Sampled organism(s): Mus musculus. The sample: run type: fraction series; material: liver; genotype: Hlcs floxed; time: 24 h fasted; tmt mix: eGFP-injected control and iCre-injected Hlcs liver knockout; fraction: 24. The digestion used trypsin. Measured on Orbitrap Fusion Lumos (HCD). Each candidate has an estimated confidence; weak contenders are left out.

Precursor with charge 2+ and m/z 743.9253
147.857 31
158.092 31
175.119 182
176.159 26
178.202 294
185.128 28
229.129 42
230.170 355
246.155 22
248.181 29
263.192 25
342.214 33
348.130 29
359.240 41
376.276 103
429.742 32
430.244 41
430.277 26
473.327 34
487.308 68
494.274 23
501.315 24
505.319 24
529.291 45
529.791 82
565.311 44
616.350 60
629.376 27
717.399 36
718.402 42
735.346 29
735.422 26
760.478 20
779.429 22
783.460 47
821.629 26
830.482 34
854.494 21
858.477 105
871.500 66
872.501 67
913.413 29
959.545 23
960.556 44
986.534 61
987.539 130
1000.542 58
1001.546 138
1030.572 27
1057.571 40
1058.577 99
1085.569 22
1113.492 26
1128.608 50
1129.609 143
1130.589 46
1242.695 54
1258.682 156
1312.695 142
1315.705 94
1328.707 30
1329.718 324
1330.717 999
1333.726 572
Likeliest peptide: [+229.1629]-KEEELQAALAR
Conf.: 0.75
Other candidates: K[+229.1629]EEELQAALAR [0.20]
Precursor neutral mass: 1485.836 Da
Fragment assignments under the best match:
y1-NH3 158.092
y1 175.119
y2-NH3 229.129
intact tag 230.170
y2 246.155
y3-NH3 342.214
y3 359.240
b5²⁺ 429.742
y4 430.277
b2 487.308
y5 501.315
b7²⁺ 529.291
b3 616.350
y6 629.376
a5 830.482
b5 858.477
y8 871.500
y8 isotope 872.501
b6 986.534
y9 1000.542
b7 1057.571
b8 1128.608